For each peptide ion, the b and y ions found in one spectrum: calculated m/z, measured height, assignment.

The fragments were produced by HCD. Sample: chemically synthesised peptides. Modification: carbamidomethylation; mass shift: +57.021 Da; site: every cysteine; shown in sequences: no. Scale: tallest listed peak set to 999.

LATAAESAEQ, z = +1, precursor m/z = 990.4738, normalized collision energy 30
- {147.0764, 898} (y1)
- {185.1284, 240} (b2)
- {276.1190, 594} (y2)
- {286.1761, 771} (b3)
- {347.1561, 240} (y3)
- {357.2133, 658} (b4)
- {428.2504, 999} (b5)
- {434.1881, 405} (y4)
- {557.2930, 809} (b6)
- {563.2308, 303} (y5)
- {634.2679, 266} (y6)
- {644.3250, 784} (b7)
- {705.3050, 114} (y7)
- {715.3621, 557} (b8)
- {806.3527, 152} (y8)
- {844.4047, 266} (b9)

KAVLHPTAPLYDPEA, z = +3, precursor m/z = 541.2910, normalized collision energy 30
- {200.1394, 10} (b2)
- {219.0975, 40} (y2)
- {299.2078, 30} (b3)
- {316.1503, 539} (y3)
- {409.7478, 130} (b8 2+)
- {412.2918, 50} (b4)
- {431.1772, 60} (y4)
- {458.2742, 260} (b9 2+)
- {514.8162, 519} (b10 2+)
- {549.3508, 310} (b5)
- {596.3478, 160} (b11 2+)
- {646.4035, 10} (b6)
- {653.8613, 999} (b12 2+)
- {702.3877, 20} (b13 2+)
- {747.4512, 40} (b7)
- {766.9090, 20} (b14 2+)
- {818.4883, 240} (b8)
- {1028.6251, 110} (b10)
- {1306.7155, 20} (b12)

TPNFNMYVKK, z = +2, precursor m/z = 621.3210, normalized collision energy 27
- {147.1128, 300} (y1)
- {199.1077, 140} (b2)
- {275.2078, 210} (y2)
- {374.2762, 70} (y3)
- {460.2191, 80} (b4)
- {522.2708, 280} (y8 2+)
- {570.7972, 999} (y9 2+)
- {705.3025, 90} (b6)
- {782.4229, 230} (y6)
- {868.3658, 70} (b7)
- {929.4913, 160} (y7)
- {967.4342, 160} (b8)
- {1043.5343, 330} (y8)

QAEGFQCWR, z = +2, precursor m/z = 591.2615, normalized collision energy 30
- {175.1190, 310} (y1)
- {200.1030, 250} (b2)
- {325.1474, 50} (y4 2+)
- {329.1456, 110} (b3)
- {361.1983, 350} (y2)
- {398.6816, 80} (y5 2+)
- {427.1923, 30} (y6 2+)
- {491.7136, 20} (y7 2+)
- {521.2289, 899} (y3)
- {649.2875, 969} (y4)
- {796.3559, 330} (y5)
- {853.3774, 999} (y6)
- {982.4200, 889} (y7)
- {1053.4570, 210} (y8)

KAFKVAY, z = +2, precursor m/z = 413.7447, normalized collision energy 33
- {182.0812, 999} (y1)
- {200.1394, 79} (b2)
- {253.1183, 368} (y2)
- {323.2078, 53} (b6 2+)
- {347.2078, 342} (b3)
- {352.1867, 26} (y3)
- {475.3027, 158} (b4)
- {480.2816, 210} (y4)
- {574.3712, 79} (b5)
- {627.3501, 184} (y5)
- {645.4083, 79} (b6)
- {698.3872, 263} (y6)

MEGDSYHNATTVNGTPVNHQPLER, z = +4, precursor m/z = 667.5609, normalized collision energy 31
- {175.1190, 160} (y1)
- {261.0904, 420} (b2)
- {304.1616, 30} (y2)
- {318.1118, 40} (b3)
- {390.2116, 100} (y6 2+)
- {417.2456, 20} (y3)
- {433.1388, 30} (b4)
- {447.2330, 130} (y7 2+)
- {467.6716, 20} (b8 2+)
- {496.7672, 40} (y8 2+)
- {503.1902, 50} (b9 2+)
- {514.2984, 659} (y4)
- {545.2936, 999} (y9 2+)
- {553.7140, 20} (b10 2+)
- {595.8174, 70} (y10 2+)
- {604.2379, 20} (b11 2+)
- {624.3282, 150} (y11 2+)
- {642.3569, 260} (y5)
- {662.3364, 100} (y18 3+)
- {681.3497, 310} (y12 2+)
- {716.6909, 20} (y19 3+)
- {730.8839, 120} (y13 2+)
- {739.3043, 10} (b14 2+)
- {745.7015, 70} (y20 3+)
- {779.4158, 240} (y6)
- {781.4077, 130} (y14 2+)
- {784.0439, 40} (y21 3+)
- {803.0510, 380} (y22 3+)
- {820.2930, 30} (b7)
- {831.9315, 90} (y15 2+)
- {846.0652, 210} (y23 3+)
- {867.4501, 80} (y16 2+)
- {893.4588, 300} (y7)
- {924.4716, 150} (y17 2+)
- {934.3359, 20} (b8)
- {992.5272, 100} (y8)
- {993.0010, 90} (y18 2+)
- {1005.3730, 30} (b9)
- {1089.5800, 769} (y9)
- {1106.4208, 20} (b10)
- {1207.4684, 30} (b11)
- {1247.6492, 70} (y11)
- {1361.6920, 60} (y12)